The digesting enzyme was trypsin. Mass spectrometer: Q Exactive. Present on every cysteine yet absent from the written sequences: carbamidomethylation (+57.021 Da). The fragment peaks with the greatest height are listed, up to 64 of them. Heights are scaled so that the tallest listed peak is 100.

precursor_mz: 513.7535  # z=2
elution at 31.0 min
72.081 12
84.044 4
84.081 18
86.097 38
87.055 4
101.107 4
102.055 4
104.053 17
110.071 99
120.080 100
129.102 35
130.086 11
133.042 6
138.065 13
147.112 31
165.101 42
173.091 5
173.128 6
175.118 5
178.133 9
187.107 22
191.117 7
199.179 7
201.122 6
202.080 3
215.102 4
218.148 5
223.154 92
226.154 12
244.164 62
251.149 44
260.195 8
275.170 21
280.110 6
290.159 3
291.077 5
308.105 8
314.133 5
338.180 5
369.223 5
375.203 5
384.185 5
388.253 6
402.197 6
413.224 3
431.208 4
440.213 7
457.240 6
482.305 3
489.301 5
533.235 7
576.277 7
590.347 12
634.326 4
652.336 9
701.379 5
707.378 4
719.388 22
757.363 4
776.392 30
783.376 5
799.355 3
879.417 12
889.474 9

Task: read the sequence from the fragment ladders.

Precursor neutral mass is 1025.492 Da (m/z 513.7535, charge state 2+).

Stepping through the y ions from the C-terminus, beginning from water plus a proton (19.018):
y1 147.112: +128.094 = K
y2 218.148: +71.036 = A
y3 275.170: +57.022 = G
y4 388.253: +113.083 = L/I
y5 489.301: +101.048 = T
y6 590.347: +101.046 = T
y7 719.388: +129.041 = E
y8 879.417: +160.029 = C(+57.02)
End of the y ladder to MH+: 147.08 = F

The peptide that matches is FCETTIGAK, with a calculated mass of 1025.485 Da. The masses do not tell L from I, so that choice is not read from the ladders.

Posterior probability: 0.90
Peaks accounted for:
imm. F: 120.08
imm. L/I: 86.10
y1-H2O: 129.10
y1: 147.11
y7: 719.39
y3: 275.17
imm. K-NH3: 84.08
y6: 590.35
y8: 879.42
y1-NH3: 130.09
b2: 308.11
y8²⁺: 440.21
y4: 388.25
imm. C(cam): 133.04
a2: 280.11
y2-NH3: 201.12
y7-H2O: 701.38
y5: 489.30
y2: 218.15
imm. E-H2O: 84.04
y8-H2O²⁺: 431.21
imm. E: 102.06
imm. K: 101.11
Probable co-eluting peptide: HISISNMPK/2 at m/z 513.77, with y2 244.16, b2 251.15, b3 338.18, y3 375.20, y5 576.28, b6 652.34, y7 776.39, b7 783.38, y8 889.47